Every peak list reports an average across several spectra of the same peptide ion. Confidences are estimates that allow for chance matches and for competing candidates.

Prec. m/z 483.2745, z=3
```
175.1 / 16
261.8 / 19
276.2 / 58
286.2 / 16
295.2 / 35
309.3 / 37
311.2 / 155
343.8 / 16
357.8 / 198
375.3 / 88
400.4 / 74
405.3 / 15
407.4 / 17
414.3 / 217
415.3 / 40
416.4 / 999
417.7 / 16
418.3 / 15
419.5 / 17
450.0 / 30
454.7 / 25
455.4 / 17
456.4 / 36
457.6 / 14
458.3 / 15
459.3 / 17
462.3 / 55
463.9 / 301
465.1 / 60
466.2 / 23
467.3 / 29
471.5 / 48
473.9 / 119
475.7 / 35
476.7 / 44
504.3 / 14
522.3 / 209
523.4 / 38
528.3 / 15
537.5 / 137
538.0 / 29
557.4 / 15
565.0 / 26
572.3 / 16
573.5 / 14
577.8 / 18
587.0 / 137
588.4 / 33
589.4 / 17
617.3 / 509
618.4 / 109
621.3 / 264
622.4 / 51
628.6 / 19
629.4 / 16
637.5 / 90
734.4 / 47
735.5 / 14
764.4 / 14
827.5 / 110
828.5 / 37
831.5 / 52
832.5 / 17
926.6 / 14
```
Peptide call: YRPSIPIVM(ox)VTR
Chance of being right: 0.99
Mods: oxidation on M9 | Elemental formula: C65H110N18O17S | Explained intensity: 78% | Cleavages seen: 8 of 11 | Protein: Pyruvate kinase (pyk1, Q10208) | Residues: 422-433 | Taxon: Schizosaccharomyces pombe
Peak annotations: 416.4 = y7^2 | 617.3 = b5 | 463.9 = b8^2 | 621.3 = y5 | 414.3 = b7^2 | 522.3 = y4 | 357.8 = b6^2 | 311.2 = y5^2 | 537.5 = b9^2 | 587.0 = b10^2 | 827.5 = b7 | 618.4 = b5 13C | 637.5 = b11^2 | 375.3 = y3 | 276.2 = y2 | 831.5 = y7 | 622.4 = y5 13C | 734.4 = y6 | 523.4 = y4 13C | 309.3 = b5^2 | 828.5 = b7 13C | 565.0 = y10^2 | 832.5 = y7 13C | 735.5 = y6 13C

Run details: Material from Schizosaccharomyces pombe was analysed. Precursors were fragmented using CID. Fragment tolerance: 0.5 m/z.